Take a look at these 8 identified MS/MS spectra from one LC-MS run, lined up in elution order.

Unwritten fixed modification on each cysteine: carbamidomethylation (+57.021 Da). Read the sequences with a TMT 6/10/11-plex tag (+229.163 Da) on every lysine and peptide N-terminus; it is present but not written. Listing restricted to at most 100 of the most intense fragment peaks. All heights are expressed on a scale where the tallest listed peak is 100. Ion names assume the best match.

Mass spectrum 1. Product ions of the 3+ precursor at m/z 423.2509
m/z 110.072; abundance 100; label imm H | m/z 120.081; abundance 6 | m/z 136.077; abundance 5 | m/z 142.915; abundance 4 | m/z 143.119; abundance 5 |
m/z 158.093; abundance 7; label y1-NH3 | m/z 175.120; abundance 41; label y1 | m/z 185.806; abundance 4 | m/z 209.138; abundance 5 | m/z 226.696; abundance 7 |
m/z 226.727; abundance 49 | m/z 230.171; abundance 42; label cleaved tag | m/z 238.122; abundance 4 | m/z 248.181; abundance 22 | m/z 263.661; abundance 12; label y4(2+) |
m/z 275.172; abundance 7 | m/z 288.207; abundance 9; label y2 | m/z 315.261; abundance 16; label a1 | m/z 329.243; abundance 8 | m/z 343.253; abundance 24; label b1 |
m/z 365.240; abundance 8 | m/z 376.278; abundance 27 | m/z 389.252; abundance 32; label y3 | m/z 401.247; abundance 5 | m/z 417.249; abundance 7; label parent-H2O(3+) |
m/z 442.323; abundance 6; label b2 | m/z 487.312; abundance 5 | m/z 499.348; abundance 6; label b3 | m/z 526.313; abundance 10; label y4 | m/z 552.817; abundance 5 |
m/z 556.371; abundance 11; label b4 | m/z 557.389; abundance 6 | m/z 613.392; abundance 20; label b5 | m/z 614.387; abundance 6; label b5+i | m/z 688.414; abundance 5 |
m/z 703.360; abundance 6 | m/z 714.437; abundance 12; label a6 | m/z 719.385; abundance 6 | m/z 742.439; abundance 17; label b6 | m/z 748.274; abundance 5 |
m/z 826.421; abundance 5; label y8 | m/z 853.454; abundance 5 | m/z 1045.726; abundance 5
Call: IVGGGEHTLR
Confidence: near certain, 99%
Close rivals: none
Intensity explained: 64% | Cleavages seen: 9 of 9

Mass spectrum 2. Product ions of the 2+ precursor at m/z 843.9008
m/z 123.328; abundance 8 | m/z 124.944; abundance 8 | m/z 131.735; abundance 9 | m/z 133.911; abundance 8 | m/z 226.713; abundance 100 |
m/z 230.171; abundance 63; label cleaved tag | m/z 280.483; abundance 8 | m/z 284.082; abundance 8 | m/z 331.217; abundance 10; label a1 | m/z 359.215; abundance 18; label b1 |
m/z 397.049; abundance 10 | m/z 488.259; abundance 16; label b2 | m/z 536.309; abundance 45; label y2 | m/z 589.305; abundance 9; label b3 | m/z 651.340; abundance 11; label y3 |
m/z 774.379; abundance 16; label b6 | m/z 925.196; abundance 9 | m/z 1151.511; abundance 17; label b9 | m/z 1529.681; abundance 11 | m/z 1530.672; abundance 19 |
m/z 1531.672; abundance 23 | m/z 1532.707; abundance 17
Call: EETGAGMMDCK
Confidence: very likely, 90%
Close rivals: none
Intensity explained: 46% | Cleavages seen: 6 of 10

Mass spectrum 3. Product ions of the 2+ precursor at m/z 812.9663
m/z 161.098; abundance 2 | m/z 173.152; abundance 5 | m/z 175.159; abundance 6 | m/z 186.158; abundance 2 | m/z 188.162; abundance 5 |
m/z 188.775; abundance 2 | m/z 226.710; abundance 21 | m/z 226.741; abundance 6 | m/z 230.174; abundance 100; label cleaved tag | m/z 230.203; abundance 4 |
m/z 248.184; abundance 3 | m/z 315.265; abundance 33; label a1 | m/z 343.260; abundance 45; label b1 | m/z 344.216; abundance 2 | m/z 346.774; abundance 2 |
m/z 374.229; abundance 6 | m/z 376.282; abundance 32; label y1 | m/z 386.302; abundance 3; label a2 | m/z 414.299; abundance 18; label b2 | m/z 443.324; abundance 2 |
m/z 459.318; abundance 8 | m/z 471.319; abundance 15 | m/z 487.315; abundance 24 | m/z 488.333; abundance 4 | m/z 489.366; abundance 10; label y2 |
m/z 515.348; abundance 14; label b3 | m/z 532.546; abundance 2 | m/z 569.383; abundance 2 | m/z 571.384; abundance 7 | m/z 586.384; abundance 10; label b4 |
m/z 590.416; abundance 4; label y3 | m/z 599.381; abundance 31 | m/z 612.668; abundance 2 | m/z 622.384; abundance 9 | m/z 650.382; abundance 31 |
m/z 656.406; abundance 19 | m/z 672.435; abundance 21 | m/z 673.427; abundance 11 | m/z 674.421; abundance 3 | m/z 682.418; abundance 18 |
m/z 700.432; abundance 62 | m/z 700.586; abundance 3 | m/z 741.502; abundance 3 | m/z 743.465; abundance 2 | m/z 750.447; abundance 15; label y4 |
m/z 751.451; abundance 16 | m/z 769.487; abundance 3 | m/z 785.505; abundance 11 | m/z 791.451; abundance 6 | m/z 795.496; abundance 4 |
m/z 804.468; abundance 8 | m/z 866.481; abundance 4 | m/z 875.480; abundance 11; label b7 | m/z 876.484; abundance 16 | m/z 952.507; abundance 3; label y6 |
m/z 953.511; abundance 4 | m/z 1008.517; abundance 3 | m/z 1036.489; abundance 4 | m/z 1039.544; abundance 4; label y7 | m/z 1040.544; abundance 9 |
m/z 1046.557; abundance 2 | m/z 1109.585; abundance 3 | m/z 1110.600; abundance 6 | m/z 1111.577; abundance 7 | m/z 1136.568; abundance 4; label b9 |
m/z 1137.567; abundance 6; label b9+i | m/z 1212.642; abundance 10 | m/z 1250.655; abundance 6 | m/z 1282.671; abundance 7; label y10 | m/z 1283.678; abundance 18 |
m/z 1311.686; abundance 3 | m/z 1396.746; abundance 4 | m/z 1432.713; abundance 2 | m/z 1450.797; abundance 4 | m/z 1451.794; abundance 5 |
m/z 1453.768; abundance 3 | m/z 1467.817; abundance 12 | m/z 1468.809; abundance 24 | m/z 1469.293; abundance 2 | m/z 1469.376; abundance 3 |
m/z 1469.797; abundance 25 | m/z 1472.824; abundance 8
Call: IATASSDCTIK
Confidence: near certain, 99%
Close rivals: none
Intensity explained: 35% | Cleavages seen: 9 of 10

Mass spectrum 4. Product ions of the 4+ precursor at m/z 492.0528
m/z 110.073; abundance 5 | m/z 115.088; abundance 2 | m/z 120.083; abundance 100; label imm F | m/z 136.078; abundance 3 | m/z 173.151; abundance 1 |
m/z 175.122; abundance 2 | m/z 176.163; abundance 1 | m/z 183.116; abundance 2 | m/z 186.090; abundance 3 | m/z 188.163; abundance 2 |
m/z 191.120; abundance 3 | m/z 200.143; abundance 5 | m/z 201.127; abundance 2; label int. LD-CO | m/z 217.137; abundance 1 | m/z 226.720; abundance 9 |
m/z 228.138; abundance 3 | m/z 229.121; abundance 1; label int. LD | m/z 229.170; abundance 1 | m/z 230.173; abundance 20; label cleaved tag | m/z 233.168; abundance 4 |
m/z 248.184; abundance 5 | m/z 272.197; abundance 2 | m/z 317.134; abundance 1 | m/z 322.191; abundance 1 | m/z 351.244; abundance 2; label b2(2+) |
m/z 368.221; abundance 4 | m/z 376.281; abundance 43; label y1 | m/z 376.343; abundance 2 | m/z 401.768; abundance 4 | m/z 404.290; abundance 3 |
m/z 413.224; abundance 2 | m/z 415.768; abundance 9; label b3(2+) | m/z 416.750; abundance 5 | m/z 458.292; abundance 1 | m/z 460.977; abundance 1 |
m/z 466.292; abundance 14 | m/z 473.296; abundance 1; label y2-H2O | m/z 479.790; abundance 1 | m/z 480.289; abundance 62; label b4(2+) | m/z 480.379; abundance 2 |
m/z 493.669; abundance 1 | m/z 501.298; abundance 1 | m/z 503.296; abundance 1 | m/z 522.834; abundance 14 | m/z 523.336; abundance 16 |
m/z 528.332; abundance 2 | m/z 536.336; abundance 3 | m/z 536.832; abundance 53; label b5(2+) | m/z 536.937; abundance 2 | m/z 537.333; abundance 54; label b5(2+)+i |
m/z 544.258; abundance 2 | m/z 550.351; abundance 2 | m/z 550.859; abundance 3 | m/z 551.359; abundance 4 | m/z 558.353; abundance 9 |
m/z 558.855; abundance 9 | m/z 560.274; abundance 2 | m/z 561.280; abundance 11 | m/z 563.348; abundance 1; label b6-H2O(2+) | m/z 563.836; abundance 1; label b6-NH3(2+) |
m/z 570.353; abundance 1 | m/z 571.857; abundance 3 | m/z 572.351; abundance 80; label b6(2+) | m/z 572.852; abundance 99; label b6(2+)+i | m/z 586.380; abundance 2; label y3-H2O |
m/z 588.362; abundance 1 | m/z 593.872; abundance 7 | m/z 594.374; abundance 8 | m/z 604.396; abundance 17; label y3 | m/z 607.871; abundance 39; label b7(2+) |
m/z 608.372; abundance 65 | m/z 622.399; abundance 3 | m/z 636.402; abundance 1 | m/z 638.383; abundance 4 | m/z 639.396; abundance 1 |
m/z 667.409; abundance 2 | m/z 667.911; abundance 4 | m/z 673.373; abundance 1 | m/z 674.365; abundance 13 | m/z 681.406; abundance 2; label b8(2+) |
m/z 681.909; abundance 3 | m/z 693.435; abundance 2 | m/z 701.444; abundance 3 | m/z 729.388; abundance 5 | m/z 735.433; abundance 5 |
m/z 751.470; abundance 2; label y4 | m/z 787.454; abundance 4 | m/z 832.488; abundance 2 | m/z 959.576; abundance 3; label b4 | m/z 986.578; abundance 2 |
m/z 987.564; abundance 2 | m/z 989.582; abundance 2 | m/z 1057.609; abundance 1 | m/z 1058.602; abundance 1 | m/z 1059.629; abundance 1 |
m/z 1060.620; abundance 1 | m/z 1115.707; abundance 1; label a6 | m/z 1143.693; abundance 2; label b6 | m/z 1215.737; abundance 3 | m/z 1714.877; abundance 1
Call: KNEEIAAFLDK
Confidence: near certain, 99%
Close rivals: none
Intensity explained: 64% | Cleavages seen: 8 of 10

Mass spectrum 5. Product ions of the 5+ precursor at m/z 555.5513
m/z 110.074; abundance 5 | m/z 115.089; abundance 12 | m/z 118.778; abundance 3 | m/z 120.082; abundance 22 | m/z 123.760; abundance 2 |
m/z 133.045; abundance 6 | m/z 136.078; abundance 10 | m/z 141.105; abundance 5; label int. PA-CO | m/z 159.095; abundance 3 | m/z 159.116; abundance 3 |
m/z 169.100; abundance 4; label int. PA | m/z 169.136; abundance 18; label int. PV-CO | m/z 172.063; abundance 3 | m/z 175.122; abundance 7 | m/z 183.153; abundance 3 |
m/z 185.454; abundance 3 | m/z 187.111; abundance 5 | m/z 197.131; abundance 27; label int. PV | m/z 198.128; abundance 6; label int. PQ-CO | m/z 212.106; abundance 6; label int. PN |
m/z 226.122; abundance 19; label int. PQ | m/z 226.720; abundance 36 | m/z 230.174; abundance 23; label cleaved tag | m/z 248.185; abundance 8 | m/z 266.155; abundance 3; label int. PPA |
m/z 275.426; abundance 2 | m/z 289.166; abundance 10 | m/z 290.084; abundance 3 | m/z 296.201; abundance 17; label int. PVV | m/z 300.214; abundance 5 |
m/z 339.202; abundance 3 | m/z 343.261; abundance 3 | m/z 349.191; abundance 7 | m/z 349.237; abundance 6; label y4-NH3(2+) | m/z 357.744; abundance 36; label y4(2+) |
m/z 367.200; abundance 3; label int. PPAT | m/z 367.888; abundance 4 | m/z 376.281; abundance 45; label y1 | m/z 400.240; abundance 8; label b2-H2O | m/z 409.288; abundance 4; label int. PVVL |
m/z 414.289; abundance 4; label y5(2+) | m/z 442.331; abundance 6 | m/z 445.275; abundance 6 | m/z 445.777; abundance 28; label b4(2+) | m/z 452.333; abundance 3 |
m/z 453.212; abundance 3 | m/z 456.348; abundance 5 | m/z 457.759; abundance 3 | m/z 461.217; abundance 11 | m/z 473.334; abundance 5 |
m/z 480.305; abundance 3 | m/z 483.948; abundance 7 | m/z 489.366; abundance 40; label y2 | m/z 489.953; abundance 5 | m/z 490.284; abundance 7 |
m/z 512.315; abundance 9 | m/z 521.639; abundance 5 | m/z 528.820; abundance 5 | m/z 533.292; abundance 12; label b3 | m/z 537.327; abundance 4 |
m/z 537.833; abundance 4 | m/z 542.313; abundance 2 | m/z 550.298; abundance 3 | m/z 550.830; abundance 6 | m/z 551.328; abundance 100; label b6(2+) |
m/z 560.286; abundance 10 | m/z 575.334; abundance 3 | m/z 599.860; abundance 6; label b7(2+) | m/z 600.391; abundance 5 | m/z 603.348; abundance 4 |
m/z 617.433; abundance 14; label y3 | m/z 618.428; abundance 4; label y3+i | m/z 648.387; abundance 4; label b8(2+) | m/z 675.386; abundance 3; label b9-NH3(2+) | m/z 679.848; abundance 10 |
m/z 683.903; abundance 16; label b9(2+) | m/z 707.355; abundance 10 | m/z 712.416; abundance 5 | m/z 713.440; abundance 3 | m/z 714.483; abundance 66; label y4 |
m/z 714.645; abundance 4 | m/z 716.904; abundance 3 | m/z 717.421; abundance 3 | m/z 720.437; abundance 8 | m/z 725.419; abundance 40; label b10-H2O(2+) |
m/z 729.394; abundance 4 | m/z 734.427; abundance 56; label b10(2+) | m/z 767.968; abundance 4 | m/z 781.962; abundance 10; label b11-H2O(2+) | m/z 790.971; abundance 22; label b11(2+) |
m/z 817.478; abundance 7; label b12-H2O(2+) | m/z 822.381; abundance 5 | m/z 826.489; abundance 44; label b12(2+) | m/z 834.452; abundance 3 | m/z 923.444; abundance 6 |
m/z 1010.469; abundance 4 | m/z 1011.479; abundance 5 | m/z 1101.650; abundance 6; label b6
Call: STDKPNPPATIAPVVLPQLK
Confidence: near certain, 99%
Close rivals: none
Intensity explained: 66% | Cleavages seen: 14 of 19

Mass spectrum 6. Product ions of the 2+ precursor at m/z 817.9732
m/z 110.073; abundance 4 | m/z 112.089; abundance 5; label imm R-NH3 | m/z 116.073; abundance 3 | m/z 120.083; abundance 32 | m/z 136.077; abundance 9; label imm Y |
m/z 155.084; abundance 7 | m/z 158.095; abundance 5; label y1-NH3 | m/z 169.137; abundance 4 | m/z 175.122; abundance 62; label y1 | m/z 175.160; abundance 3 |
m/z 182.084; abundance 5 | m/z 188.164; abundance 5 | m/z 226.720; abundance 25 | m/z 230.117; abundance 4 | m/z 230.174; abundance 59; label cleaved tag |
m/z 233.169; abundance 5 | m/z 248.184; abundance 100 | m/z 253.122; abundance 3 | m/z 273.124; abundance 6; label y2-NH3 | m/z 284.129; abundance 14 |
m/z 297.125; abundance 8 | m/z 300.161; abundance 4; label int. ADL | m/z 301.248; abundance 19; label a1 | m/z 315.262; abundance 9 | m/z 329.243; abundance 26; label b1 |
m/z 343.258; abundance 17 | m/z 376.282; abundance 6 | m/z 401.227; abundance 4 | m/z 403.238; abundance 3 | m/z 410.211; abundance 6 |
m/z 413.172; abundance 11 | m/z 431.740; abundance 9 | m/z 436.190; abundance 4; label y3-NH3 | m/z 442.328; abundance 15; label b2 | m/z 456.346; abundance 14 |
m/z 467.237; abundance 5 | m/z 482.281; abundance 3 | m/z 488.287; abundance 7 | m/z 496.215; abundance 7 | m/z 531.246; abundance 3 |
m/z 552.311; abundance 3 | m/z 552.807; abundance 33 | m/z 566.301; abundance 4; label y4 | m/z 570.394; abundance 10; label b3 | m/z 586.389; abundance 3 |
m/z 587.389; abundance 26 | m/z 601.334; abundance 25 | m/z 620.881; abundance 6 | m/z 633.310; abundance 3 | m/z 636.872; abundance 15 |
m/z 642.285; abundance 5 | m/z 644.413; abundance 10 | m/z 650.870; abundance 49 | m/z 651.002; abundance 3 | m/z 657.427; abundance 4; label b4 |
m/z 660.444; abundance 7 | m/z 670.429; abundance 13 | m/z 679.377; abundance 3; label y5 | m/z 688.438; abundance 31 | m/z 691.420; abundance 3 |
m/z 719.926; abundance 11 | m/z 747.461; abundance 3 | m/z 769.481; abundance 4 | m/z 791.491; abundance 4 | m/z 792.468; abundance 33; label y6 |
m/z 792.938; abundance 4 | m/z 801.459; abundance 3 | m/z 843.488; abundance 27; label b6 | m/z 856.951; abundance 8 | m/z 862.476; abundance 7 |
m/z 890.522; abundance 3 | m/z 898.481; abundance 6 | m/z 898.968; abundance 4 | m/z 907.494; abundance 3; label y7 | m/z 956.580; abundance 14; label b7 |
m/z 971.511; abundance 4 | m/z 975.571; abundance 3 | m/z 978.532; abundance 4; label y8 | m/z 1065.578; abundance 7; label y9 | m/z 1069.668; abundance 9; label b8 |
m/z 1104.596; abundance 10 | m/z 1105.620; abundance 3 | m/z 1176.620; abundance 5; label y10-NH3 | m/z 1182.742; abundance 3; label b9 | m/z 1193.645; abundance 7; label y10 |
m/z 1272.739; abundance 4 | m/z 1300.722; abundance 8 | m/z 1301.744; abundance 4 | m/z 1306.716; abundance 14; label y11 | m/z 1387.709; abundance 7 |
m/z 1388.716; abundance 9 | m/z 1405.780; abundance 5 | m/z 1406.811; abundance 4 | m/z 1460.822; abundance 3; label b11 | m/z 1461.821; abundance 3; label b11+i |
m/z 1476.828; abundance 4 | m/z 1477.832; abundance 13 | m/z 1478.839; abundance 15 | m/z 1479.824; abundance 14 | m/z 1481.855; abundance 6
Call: VIQSADLLLYDR
Confidence: near certain, 99%
Close rivals: none
Intensity explained: 33% | Cleavages seen: 10 of 11

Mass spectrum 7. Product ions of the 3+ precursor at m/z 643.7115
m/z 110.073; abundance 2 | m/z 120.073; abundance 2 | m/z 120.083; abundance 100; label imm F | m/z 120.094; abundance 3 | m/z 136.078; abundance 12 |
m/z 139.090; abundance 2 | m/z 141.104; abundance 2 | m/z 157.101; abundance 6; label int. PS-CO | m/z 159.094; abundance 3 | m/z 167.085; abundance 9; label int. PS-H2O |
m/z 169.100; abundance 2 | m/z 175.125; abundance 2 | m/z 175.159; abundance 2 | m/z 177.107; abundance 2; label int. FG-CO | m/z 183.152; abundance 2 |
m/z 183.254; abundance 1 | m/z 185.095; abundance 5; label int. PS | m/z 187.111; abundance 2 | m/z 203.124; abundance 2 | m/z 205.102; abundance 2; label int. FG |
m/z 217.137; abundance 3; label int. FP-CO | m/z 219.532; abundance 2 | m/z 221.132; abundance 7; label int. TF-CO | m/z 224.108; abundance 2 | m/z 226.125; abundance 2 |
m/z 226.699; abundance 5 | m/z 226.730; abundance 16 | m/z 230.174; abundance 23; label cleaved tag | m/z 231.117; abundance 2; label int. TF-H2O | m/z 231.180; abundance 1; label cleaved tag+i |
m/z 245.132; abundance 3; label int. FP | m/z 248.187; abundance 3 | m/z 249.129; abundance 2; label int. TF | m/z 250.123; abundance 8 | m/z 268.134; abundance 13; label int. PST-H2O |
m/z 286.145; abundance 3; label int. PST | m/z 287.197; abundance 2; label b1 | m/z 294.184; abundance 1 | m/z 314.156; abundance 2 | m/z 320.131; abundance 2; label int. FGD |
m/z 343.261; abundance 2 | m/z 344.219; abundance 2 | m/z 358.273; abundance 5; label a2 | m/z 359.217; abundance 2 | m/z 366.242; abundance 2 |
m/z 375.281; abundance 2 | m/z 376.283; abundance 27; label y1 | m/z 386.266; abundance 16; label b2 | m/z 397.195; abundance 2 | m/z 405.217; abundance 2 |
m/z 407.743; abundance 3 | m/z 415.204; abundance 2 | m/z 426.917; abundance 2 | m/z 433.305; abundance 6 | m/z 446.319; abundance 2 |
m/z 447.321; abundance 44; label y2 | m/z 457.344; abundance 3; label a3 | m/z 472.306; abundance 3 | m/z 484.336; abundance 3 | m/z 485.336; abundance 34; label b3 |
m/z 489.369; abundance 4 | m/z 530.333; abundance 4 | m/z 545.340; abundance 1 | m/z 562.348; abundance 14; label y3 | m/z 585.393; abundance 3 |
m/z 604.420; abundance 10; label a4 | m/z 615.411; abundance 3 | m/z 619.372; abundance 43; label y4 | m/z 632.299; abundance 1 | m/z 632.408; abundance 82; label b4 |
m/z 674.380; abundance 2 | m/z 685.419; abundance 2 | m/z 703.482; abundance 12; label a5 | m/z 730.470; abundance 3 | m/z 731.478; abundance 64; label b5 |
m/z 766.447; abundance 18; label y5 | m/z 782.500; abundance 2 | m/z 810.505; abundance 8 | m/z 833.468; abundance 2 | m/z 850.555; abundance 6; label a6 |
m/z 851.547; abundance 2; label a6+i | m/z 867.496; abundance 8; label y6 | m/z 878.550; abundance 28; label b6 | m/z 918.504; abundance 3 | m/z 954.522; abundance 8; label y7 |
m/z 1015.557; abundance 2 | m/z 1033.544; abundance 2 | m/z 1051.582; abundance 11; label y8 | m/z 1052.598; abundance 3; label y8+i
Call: GVVFVFPSTFGDAK
Confidence: near certain, 99%
Close rivals: none
Intensity explained: 80% | Cleavages seen: 13 of 13

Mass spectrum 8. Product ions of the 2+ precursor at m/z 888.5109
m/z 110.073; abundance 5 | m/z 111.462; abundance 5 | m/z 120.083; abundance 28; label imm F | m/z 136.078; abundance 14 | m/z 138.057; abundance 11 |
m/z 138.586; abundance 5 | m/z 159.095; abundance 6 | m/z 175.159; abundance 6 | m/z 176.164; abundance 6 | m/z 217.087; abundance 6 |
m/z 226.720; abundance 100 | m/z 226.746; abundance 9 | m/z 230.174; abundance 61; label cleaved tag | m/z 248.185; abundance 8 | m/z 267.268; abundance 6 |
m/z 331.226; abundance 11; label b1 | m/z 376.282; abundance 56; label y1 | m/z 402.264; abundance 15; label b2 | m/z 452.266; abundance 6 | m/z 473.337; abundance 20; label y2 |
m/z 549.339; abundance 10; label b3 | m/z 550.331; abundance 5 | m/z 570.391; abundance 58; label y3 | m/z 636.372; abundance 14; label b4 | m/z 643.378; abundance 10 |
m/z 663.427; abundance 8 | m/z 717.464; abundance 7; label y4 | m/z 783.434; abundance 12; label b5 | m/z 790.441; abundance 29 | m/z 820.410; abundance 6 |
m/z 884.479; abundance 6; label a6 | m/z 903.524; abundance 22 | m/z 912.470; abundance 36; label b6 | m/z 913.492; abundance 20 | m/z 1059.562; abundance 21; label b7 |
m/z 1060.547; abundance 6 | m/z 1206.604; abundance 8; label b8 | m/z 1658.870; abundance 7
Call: TAFSFEFFPPK
Confidence: near certain, 99%
Close rivals: none
Intensity explained: 54% | Cleavages seen: 10 of 10

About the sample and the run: The sample material stems from Arabidopsis thaliana. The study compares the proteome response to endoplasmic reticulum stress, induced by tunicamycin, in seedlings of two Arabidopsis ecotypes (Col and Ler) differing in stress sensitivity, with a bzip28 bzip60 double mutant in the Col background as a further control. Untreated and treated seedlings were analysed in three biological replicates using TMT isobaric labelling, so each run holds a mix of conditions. Sample conditions: material: whole seedlings. The digesting enzyme was trypsin. Measured on Q Exactive (HCD).